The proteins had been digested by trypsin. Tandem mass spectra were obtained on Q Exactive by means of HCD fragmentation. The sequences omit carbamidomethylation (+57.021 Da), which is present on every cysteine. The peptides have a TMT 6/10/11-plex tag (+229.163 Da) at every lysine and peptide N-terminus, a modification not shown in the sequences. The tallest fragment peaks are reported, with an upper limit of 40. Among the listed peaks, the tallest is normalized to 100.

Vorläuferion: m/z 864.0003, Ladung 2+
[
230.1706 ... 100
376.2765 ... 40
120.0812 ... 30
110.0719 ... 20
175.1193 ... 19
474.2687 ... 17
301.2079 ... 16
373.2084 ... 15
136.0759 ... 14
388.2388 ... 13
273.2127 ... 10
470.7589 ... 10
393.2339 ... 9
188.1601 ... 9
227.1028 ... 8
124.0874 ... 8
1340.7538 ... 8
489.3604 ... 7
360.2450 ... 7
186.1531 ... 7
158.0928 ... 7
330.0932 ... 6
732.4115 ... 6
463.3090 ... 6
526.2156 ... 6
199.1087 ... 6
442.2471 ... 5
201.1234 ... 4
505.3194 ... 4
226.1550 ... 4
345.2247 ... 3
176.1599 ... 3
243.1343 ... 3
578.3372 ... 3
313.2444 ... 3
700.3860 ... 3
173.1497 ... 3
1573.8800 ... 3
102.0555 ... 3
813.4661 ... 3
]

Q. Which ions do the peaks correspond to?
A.
102.06 → immonium E
158.09 → y1-NH3
175.12 → y1
230.17 → tag ion
273.21 → a1
301.21 → b1
345.22 → y3
360.25 → a2
388.24 → b2
474.27 → y4
700.39 → b5
813.47 → b6

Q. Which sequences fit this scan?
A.
1. ASPQSLVILDELGR	high

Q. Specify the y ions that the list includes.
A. y1, y3 and y4.

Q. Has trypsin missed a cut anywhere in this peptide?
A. No missed sites.